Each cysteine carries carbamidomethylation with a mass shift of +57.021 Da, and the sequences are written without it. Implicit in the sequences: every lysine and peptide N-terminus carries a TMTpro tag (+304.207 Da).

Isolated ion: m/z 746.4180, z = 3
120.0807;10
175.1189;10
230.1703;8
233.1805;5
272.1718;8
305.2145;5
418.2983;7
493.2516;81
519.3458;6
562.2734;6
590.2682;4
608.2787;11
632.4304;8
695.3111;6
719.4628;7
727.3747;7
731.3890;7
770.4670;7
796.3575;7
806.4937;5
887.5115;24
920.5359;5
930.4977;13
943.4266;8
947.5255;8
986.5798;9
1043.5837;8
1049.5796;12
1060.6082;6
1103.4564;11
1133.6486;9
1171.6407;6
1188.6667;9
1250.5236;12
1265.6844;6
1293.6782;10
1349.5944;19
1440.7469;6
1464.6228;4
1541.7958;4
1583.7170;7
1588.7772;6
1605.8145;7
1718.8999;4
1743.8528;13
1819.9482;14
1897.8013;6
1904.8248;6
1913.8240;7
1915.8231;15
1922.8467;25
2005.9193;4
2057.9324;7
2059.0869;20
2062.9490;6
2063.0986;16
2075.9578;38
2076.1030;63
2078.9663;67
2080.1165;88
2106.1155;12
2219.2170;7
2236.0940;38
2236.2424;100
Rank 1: LTLSSNEQLCFLVRPR
How sure: 0.99
Lower-ranked matches: none found
PTMs: only the fixed ones; Molecular formula: C92[13C]7H166N26[15N]2O28S; Error: -0.0 ppm; Explained intensity: 17%; Bonds covered: 11 of 15; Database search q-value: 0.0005; Source protein: Vacuolar protein sorting-associated protein 33B (Vps33b, Q63616); Residues: 73-88; Neutral mass: 2236.232 Da; Residues the ladder does not order: C10-R14
Peak identities: 1819.9482 [y15], 930.4977 [y7-NH3], 1049.5796 [b7], 120.0807 [immonium F], 175.1189 [y1], 1188.6667 [y9], 632.4304 [b3], 947.5255 [y7], 272.1718 [y2], 1043.5837 [y8-NH3], 719.4628 [b4], 770.4670 [y6-NH3], 418.2983 [b1], 1605.8145 [y13], 1588.7772 [y13-NH3], 519.3458 [b2], 1060.6082 [y8], 1171.6407 [y9-NH3], 920.5359 [b6], 305.2145 [intact tag], 806.4937 [b5], 1718.8999 [y14]

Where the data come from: Species of origin: Rattus norvegicus. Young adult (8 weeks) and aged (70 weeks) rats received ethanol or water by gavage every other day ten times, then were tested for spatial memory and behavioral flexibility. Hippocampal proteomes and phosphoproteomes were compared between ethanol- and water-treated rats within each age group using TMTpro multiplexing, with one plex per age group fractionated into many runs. Sample details: material: hippocampus; time: aged (70 weeks old at start); tmt mix: ethanol gavage and water gavage rats; fraction: 5. The peptides result from digestion with trypsin. The mass spectrometer was Q Exactive HF.